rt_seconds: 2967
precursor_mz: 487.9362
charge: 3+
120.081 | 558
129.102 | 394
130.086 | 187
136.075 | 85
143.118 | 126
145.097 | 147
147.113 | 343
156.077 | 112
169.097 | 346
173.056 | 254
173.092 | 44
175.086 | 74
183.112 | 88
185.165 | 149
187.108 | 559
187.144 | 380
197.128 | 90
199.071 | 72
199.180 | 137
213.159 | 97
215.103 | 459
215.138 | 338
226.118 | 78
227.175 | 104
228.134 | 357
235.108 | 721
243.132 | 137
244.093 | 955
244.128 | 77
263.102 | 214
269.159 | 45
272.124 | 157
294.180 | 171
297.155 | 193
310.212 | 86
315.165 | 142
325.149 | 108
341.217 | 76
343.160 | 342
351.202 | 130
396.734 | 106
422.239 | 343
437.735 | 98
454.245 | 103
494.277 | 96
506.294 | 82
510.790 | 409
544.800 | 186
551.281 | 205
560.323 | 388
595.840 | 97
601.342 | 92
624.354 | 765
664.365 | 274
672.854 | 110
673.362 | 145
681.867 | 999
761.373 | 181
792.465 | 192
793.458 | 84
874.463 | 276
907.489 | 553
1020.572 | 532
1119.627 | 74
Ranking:
  VDGAVLDKLEAGFK 99%
Calculated monoisotopic mass: 1460.7875 Da
Precursor error: -0.5 ppm
Source protein: arginine kinase (PSYICH_LOCUS4145, A0A9P0CNS8)
Position in protein: 2-15
Species: Psylliodes chrysocephalus
Residues whose order the peaks leave open: none
Identified fragments: 120.081 immonium F, 129.102 y1-H2O, 130.086 y1-NH3, 147.113 y1, 173.056 internal-DG, 185.165 internal-VL-CO, 187.108 a2, 213.159 internal-VL, 215.103 b2, 215.138 internal-LE-CO, 228.134 internal-GAV, 243.132 internal-LE, 244.093 internal-DGA, 244.128 a3, 272.124 b3, 294.180 y2, 315.165 a4, 325.149 b4-H2O, 341.217 internal-GAVL, 343.160 b4, 351.202 y3, 396.734 y7++, 422.239 y4, 454.245 y8++, 510.790 y9++, 551.281 y5, 560.323 y10++, 595.840 y11++, 624.354 y12++, 664.365 y6, 672.854 y13-H2O++, 673.362 y13-H2O++ M+1, 681.867 y13++, 792.465 y7, 907.489 y8, 1020.572 y9

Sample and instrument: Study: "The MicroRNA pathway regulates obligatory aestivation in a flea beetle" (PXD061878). Taxonomy: Psylliodes chrysocephalus. Recorded for this sample: material: whole body, adult females (pool of 4). Proteins were proteolysed with trypsin. The instrument in this experiment was Q Exactive; ions were fragmented by HCD.